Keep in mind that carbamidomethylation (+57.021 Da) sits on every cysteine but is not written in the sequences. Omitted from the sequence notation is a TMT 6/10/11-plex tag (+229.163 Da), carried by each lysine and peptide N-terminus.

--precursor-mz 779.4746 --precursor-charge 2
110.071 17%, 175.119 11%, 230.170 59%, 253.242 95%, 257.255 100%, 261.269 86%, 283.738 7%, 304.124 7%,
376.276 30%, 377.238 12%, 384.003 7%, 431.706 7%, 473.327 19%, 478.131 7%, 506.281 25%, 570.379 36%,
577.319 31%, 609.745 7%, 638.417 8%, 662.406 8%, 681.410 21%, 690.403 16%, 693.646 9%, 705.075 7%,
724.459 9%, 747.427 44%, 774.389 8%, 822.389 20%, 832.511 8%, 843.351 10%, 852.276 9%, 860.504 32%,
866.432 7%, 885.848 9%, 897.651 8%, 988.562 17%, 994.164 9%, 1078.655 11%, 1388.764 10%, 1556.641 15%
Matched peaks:
- y1 +K, 376.28
- y2 +P, 473.33
- y3 +P, 570.38
- b1 +F, 377.24
- b2 +E, 506.28
- b3 +A, 577.32
- b4 +L, 690.40
- b5 +G, 747.43
- b6 +I, 860.50
- b7 +Q, 988.56
- y4-NH3, 681.41
- a4, 662.41
- a6, 832.51
- tag ion, 230.17
Assignment: FEALGIQPPK - 0.99
Molecular formula: C68[13C]8H122N14[15N]2O18
Share of listed intensity explained: 42%
Backbone bonds with an ion: 9 of 9
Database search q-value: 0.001
Protein match: 26S proteasome regulatory subunit T5 (MGAL_10B045249, A0A8B6BI87)
Order not shown by the fragments: none

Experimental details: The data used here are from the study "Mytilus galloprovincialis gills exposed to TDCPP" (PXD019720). Sample origin: Mytilus galloprovincialis. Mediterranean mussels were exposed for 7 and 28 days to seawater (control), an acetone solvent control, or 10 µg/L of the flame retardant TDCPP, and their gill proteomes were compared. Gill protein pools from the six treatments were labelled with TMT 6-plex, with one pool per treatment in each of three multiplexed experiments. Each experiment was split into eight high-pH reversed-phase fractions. Experimental condition: run type: fraction series; material: gills; mixed conditions: control, solvent control (acetone) and TDCPP 10 µg/L at 7 and 28 days; extract: high pH reversed-phase peptide fraction; fraction: fraction 7. Protease used: trypsin. Spectra were acquired on LTQ Orbitrap Elite.